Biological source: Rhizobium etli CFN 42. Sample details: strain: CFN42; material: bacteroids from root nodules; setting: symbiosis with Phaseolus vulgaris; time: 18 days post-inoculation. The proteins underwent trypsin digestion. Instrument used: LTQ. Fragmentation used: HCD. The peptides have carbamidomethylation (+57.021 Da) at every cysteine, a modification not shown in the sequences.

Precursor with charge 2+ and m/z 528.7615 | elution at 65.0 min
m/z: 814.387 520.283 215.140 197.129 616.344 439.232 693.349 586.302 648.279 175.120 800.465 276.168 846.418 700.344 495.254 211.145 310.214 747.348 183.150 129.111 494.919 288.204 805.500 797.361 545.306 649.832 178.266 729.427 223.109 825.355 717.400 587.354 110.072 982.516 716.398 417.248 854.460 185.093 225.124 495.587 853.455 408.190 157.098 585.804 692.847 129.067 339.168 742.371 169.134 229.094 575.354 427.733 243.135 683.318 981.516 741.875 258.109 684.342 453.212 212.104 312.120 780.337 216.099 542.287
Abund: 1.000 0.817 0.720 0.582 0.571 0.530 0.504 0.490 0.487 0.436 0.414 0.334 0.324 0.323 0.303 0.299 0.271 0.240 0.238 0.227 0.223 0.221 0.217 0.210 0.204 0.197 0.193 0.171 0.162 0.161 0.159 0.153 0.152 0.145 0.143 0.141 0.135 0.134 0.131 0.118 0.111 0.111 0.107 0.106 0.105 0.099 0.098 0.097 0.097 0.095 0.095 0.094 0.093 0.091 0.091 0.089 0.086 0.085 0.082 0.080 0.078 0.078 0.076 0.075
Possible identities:
1. EINNFYTR (prob. 99%)
PTMs: none; Elemental formula: C47H69N13O15; Calculated mass: 1055.5036 Da; Bonds covered: 6 of 7; Protein match: Aminopeptidase N (pepN, Q2KAN3); Position in protein: 378-385; Protein's organism: Rhizobium etli; Order taken from the database: E1-I2
Fragment assignments:
175.120	y1
276.168	y2
439.232	y3
586.302	y4
700.344	y5
814.387	y6
243.135	b2
683.318	y5-NH3
797.361	y6-NH3
225.124	b2-H2O
339.168	b3-H2O
453.212	b4-H2O
215.140	a2
Probable second peptide in the scan: QEALAQLER (2+, m/z 529.29): b2 258.109, y3 417.248, y4 545.306, y5 616.344, y6 729.427, y7 800.465